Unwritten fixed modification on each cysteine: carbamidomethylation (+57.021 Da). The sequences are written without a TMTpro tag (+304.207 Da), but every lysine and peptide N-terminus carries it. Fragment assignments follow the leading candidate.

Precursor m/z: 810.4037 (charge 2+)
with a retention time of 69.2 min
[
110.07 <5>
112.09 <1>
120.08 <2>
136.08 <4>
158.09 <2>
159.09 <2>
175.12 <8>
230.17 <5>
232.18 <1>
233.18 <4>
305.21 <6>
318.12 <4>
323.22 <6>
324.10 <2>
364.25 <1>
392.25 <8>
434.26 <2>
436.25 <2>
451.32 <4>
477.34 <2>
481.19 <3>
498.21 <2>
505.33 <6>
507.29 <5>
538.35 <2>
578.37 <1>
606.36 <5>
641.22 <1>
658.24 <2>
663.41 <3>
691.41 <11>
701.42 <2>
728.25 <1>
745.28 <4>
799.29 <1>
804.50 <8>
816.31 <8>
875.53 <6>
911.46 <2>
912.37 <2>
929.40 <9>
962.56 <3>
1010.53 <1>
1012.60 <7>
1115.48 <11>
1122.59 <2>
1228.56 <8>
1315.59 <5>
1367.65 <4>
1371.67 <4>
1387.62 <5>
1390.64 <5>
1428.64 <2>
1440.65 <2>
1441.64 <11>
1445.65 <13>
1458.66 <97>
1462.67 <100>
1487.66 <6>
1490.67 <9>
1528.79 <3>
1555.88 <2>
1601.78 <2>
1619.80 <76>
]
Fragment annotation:
m/z 175.12: y1 +R
m/z 498.21: y3 +YC
m/z 658.24: y4 +C
m/z 745.28: y5 +S
m/z 816.31: y6 +A
m/z 929.40: y7 +L
m/z 1115.48: y8 +W
m/z 1228.56: y9 +L
m/z 392.25: b1 +S
m/z 505.33: b2 +L
m/z 691.41: b3 +W
m/z 804.50: b4 +L
m/z 875.53: b5 +A
m/z 962.56: b6 +S
m/z 1122.59: b7 +C
m/z 158.09: y1-NH3
m/z 318.12: y2-NH3
m/z 481.19: y3-NH3
m/z 641.22: y4-NH3
m/z 728.25: y5-NH3
m/z 799.29: y6-NH3
m/z 912.37: y7-NH3
m/z 364.25: a1
m/z 477.34: a2
m/z 663.41: a3
m/z 1619.80: p
m/z 112.09: Imm-R-NH3
m/z 136.08: Imm-Y
m/z 159.09: Imm-W
m/z 305.21: intact tag
Possible sequences: {"SLWLASCYCR": "99%"}
Mods: only the fixed ones
Elemental formula: C65[13C]7H111N17[15N]2O19S2
Calculated monoisotopic mass: 1618.7921 Da
Precursor mass error: +0.5 ppm
Explained intensity: 38%
Bond coverage: 8 of 9
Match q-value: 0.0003
Precursor neutral mass: 1618.793 Da
Stretches of unproven order: Y8-C9

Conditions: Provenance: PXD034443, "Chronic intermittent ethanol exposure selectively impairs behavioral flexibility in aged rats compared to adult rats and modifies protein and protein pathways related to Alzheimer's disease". The sample was taken from Rattus norvegicus. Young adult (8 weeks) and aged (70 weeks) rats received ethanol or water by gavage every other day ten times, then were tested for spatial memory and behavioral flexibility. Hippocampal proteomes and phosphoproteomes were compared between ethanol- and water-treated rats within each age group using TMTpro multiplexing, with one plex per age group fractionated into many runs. Recorded for this sample: material: hippocampus; time: aged (70 weeks old at start); tmt mix: ethanol gavage and water gavage rats; fraction: 18. Peptides were produced with trypsin as the protease. Which instrument? Q Exactive HF.